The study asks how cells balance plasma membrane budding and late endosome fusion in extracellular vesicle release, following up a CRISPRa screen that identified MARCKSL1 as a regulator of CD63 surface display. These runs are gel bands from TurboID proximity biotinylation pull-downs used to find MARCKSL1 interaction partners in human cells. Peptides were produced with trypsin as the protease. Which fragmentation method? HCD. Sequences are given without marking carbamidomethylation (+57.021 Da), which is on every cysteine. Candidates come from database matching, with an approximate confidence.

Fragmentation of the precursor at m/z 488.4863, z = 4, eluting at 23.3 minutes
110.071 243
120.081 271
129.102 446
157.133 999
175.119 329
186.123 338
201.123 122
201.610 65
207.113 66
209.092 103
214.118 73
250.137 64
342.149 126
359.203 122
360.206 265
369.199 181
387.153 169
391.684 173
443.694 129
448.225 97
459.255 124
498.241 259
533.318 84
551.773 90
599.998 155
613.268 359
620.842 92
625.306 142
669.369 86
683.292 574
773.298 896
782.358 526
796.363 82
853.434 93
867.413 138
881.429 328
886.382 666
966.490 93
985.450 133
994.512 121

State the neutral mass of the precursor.
Subtract 1.00728 from the m/z and multiply the result by 4: 1949.916 Da.

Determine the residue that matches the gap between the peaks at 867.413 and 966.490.
Gap 99.077: valine (V), residue mass 99.068.

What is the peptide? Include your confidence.
ALCRPGPDVVICDEGHR
Confidence: very strong, 99%
Other candidates: none found

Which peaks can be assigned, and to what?
- immonium H, 110.071
- a2, 157.133
- y1, 175.119
- y3, 369.199
- y6^2+, 387.153
- y7^2+, 443.694
- y4, 498.241
- y5, 613.268
- y6, 773.298
- b8, 867.413
- y7, 886.382
- b9, 966.490
- y8, 985.450